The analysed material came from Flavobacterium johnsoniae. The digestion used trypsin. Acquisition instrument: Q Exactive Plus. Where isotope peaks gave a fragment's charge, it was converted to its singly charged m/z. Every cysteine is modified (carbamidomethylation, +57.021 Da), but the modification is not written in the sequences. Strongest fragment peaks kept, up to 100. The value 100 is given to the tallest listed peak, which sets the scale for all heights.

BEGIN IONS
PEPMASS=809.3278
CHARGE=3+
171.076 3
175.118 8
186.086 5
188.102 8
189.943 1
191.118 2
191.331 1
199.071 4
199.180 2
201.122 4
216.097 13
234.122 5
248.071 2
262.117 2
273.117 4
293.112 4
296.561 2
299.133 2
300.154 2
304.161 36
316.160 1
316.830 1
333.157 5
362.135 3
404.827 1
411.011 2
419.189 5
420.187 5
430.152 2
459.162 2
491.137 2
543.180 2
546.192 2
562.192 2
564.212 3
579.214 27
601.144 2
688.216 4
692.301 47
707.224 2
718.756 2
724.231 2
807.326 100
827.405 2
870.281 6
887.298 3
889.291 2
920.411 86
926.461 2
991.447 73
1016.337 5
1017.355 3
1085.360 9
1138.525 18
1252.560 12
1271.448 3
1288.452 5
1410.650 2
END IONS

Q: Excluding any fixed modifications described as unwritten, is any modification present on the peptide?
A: None.

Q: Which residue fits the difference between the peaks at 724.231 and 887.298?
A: The separation is 163.067, consistent with tyrosine (Y) at residue mass 163.063.

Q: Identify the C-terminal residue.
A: Arginine, i.e. R.

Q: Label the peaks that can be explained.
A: 175.12 (y1+) | 186.09 (internal AN) | 188.10 (a2+) | 199.07 (b2-NH3+) | 216.10 (b2+) | 234.12 (internal NF-CO) | 248.07 (internal CS) | 262.12 (internal NF) | 273.12 (internal SAN) | 293.11 (internal YE) | 299.13 (b3-H2O+) | 300.15 (internal AID) | 304.16 (y2+) | 333.16 (internal ANF) | 419.19 (y3+) | 420.19 (internal SANF) | 459.16 (b4-H2O+) | 546.19 (b5-H2O+) | 562.19 (y4-NH3+) | 564.21 (b5+) | 579.21 (y4+) | 692.30 (y5+) | 724.23 (b6+) | 807.33 (y6+) | 887.30 (b7+) | 920.41 (y7+) | 991.45 (y8+) | 1016.34 (b8+) | 1085.36 (b9-H2O+) | 1138.53 (y9+) | 1252.56 (y10+) | 1288.45 (b11+)

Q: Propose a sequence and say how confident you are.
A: NTTCSCYESANFAIDLCDER
P(correct): 0.99
Also possible: none found